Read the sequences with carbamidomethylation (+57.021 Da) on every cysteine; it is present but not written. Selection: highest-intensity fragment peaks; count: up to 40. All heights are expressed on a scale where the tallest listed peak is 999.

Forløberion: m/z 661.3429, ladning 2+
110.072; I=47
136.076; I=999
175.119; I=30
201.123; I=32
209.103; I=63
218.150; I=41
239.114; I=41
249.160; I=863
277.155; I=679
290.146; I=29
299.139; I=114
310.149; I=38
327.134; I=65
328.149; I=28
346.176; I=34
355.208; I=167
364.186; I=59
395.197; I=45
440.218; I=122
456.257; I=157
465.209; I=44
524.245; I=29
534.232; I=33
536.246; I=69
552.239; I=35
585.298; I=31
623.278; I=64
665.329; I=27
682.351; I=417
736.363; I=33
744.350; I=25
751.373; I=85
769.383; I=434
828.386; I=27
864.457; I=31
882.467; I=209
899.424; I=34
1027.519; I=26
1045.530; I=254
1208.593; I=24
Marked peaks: 218.150: y2 +AK; 355.208: y3 +H; 456.257: y4 +T; 585.298: y5 +E; 682.351: y6 +P; 769.383: y7 +S; 882.467: y8 +L; 1045.530: y9 +Y; 1208.593: y10 +Y; 277.155: b2 +LY; 440.218: b3 +Y; 201.123: y2-NH3; 665.329: y6-NH3; 751.373: y7-H2O; 864.457: y8-H2O; 1027.519: y9-H2O; 249.160: a2; 209.103: internal HA; 239.114: internal TH; 299.139: internal YY-CO; 310.149: internal THA; 327.134: internal YY; 328.149: internal PET; 346.176: internal YLS-H2O; 364.186: internal YLS; 465.209: internal PETH; 536.246: internal PETHA; 110.072: H immonium; 136.076: Y immonium
Peptide candidates:
1. LYYLSPETHAK (99%)
Mods: none; Calculated mass: 1320.6714 Da; Species: Spodoptera frugiperda; Measured neutral mass: 1320.671 Da

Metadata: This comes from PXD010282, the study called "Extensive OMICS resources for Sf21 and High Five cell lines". Species listed for the study: Spodoptera frugiperda and Trichoplusia ni. Conditions of this sample: strain: Sf21; material: cells; extract: tryptic peptides, high pH reversed-phase prefractionated; method: MaxQuant Andromeda peak list, HCD FTMS. The peptides come from proteins digested with trypsin. Fragment peaks have been charge-reduced to 1+ wherever their charge could be determined.